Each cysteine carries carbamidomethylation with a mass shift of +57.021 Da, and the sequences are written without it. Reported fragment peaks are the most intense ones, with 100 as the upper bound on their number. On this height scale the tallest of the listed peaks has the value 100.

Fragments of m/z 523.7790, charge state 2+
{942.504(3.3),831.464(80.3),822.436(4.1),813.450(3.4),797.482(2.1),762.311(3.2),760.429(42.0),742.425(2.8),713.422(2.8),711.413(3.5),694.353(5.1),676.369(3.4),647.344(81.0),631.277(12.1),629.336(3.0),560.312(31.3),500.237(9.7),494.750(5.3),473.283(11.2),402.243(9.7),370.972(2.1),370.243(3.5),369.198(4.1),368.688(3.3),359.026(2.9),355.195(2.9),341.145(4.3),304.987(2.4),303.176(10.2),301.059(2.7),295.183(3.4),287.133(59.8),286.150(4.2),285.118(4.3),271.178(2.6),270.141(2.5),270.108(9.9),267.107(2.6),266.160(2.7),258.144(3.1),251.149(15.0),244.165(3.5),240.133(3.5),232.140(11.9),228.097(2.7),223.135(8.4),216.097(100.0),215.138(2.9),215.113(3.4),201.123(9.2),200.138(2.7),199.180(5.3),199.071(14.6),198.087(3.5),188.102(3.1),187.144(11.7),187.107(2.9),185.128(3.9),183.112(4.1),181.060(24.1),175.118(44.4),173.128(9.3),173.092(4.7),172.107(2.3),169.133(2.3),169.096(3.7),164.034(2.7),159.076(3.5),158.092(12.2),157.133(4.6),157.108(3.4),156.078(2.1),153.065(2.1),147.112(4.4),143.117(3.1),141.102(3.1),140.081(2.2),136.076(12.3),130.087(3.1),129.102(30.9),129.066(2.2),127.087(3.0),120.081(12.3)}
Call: SQALSSAVAGR, 99%
PTMs: none | Theoretical neutral mass: 1045.5516 Da | Mass error: -7.8 ppm | Intensity explained: 68% | Bonds covered: 9 of 10 | Protein match: Enhancer of mRNA-decapping protein 4 (Edc4, Q3UJB9) | Residues: 1033-1043 | Taxon: Mus musculus | Cleavage: one end was not made by the enzyme | Order taken from the database: S1-Q2
Matched peaks:
- y1, 175.118
- y2, 232.140
- y3, 303.176
- y4, 402.243
- y5, 473.283
- y6, 560.312
- y7, 647.344
- y8, 760.429
- y9, 831.464
- b2, 216.097
- b3, 287.133
- y1-H2O, 157.108
- y1-NH3, 158.092
- y2-NH3, 215.113
- y3-NH3, 286.150
- y7-H2O, 629.336
- y9-H2O, 813.450
- y10-NH3, 942.504
- b2-H2O, 198.087
- b2-NH3, 199.071
- b3-NH3, 270.108
- a2, 188.102
- AG internal, 129.066
- AL-CO internal, 157.133
- SA internal, 159.076
- LS-CO internal, 173.128
- LS-H2O internal, 183.112
- AL internal, 185.128
- LS internal, 201.123
- SAV-H2O internal, 240.133
- SAV internal, 258.144

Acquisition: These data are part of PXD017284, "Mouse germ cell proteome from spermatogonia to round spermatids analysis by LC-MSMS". The biological source of the sample is Mus musculus. Conditions of this sample: material: male germ cells; fraction: fraction 5. Enzymatic digestion was performed using trypsin. Data were collected with HCD fragmentation on Q Exactive HF.